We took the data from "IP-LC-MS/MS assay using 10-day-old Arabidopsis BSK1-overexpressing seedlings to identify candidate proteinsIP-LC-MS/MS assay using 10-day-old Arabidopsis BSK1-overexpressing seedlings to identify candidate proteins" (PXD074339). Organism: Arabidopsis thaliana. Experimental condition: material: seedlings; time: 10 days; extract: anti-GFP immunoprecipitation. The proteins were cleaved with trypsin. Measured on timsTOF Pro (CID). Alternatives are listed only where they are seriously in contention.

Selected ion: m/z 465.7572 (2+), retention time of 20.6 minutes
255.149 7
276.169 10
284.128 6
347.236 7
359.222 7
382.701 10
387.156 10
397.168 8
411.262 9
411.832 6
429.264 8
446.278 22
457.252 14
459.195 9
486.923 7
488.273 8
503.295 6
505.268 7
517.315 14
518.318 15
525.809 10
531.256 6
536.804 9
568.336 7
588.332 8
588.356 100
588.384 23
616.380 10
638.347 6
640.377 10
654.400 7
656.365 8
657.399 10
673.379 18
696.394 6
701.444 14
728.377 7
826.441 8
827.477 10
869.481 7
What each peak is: 276.169 is y2, 446.278 is y4, 517.315 is y5, 588.356 is y6, 701.444 is y7, 397.168 is b4-NH3, 457.252 is p-NH3++
Best candidate: NDIAAAVTR
Assignment confidence: fairly high
Not ruled out: NDIAAAISR [very low]
Precursor mass error: +7.3 ppm
Precursor neutral mass: 929.500 Da